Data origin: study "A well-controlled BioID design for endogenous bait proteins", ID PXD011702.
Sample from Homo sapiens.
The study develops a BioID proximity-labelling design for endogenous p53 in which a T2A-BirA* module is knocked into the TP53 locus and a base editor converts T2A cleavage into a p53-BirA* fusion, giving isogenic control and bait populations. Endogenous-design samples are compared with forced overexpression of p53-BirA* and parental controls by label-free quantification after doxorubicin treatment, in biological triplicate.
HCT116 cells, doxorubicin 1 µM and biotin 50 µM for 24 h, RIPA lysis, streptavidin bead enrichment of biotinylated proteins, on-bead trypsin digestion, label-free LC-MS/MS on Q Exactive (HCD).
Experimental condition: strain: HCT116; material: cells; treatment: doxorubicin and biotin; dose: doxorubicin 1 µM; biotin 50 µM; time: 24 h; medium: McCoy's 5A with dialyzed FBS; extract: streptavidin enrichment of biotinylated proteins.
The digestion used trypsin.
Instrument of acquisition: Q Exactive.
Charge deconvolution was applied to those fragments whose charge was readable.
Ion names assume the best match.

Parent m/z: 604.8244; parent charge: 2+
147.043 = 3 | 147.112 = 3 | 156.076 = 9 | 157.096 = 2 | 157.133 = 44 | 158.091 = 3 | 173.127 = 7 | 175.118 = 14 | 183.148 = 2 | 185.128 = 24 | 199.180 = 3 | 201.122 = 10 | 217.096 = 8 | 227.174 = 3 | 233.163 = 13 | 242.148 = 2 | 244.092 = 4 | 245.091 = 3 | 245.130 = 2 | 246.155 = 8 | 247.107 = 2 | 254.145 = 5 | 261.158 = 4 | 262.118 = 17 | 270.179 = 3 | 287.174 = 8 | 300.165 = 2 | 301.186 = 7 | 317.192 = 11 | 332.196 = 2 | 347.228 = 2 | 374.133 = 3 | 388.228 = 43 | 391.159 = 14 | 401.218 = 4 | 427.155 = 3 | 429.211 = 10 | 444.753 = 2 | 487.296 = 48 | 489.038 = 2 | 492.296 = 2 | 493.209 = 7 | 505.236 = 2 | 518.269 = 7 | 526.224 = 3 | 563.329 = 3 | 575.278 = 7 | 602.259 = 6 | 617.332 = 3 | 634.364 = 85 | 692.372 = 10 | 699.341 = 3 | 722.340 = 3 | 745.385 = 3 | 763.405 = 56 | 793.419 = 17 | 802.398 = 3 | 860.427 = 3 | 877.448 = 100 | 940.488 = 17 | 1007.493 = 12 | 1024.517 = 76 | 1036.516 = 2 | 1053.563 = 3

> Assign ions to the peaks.
175.118 → y(1)
246.155 → y(2)
317.192 → y(3)
388.228 → y(4)
487.296 → y(5)
634.364 → y(6)
763.405 → y(7)
877.448 → y(8)
1024.517 → y(9)
185.128 → b(2)
332.196 → b(3)
575.278 → b(5)
722.340 → b(6)
158.091 → y(1)-NH3
300.165 → y(3)-NH3
617.332 → y(6)-NH3
860.427 → y(8)-NH3
1007.493 → y(9)-NH3
429.211 → b(4)-NH3
157.133 → a(2)
233.163 → internal LF-CO
242.148 → internal VAA
244.092 → internal NE
261.158 → internal LF
262.118 → internal FN
391.159 → internal FNE

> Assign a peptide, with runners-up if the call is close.
ALFNEFVAAAR
Estimated confidence: near certain

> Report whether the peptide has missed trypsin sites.
Missed sites: 0.